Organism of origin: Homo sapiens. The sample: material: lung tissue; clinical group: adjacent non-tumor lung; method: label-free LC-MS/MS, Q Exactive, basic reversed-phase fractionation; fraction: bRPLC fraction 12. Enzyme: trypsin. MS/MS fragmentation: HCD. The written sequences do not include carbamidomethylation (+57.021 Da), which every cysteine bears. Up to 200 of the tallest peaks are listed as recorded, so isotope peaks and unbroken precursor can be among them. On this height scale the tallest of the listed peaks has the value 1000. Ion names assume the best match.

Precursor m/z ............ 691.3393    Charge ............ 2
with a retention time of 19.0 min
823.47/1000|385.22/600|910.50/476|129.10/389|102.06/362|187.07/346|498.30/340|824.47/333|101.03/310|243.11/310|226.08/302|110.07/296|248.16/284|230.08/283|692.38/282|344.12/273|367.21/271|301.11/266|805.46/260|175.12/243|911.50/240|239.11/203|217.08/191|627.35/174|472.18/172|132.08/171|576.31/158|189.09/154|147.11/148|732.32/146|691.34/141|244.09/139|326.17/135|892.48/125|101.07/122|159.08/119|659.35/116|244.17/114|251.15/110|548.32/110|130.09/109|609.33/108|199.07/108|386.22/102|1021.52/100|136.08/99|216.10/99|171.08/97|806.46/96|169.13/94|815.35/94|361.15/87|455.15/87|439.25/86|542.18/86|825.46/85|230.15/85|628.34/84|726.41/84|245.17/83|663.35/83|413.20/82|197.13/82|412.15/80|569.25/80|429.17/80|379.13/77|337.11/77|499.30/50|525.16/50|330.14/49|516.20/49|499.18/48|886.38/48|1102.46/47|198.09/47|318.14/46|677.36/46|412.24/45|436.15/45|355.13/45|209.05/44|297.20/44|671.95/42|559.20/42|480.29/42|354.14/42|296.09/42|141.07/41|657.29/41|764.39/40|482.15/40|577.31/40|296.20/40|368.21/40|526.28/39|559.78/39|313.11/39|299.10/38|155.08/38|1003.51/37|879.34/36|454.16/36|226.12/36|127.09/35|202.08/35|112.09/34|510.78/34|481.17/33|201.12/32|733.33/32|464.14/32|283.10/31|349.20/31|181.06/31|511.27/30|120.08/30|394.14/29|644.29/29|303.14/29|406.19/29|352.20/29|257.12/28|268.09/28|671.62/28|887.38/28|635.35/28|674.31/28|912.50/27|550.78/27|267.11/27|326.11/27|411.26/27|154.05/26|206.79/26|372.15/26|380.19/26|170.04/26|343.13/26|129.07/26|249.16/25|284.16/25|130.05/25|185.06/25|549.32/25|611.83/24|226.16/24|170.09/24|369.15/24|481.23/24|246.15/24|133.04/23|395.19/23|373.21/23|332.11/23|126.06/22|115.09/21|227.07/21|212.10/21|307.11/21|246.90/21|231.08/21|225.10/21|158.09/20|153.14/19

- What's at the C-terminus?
  K = lysine.

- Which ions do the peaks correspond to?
  y1 +K = 147.11, y2 +T = 248.16, y3 +H = 385.22, y4 +L = 498.30, y5 +E = 627.35, y7 +PV = 823.47, y7^2 = 412.24, y8 +S = 910.50, b1 +(+43.01)-G = 101.03, b2 +E = 230.08, b3 +N = 344.12, b4 +Q = 472.18, b5 +S = 559.20, y1-18 = 129.10, y1-17 = 130.09, y2-18 = 230.15, y3-18 = 367.21, y4-18 = 480.29, y5-18 = 609.33, y7-18 = 805.46, y9-17 = 1021.52, y9-18^2 = 510.78, y9-17^2 = 511.27, b3-18 = 326.11, b4-17 = 455.15, b5-17 = 542.18, a2 = 202.08, parent^2 = 691.34, internal-PV-28 = 169.13, internal-PV = 197.13, internal-QS-18 = 198.09, internal-QS = 216.10, internal-EN-18 = 226.08, internal-HT = 239.11, internal-NQ = 243.11, internal-EN = 244.09, internal-LH = 251.15, internal-SPV = 284.16, internal-PVE = 326.17, internal-NQS = 330.14, internal-LHT = 352.20, internal-ENQ-18 = 354.14, internal-ENQ = 372.15, internal-PVEL = 439.25, internal-PVELH = 576.31, internal-PVELHT = 677.36, immonium Q = 101.07, immonium E = 102.06, immonium H = 110.07, b2 isotope = 231.08, y2 isotope = 249.16, y3-18 isotope = 368.21, y3 isotope = 386.22, y4 isotope = 499.30, internal-PVELH isotope = 577.31, y5 isotope = 628.34, y7-18 isotope = 806.46, y7 isotope = 824.47, y8 isotope = 911.50, y8 2nd isotope = 912.50

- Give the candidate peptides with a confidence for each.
  (+43.01)-GENQSPVELHTK
Est. probability: 99%

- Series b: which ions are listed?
  b1, b2, b3, b4 and b5.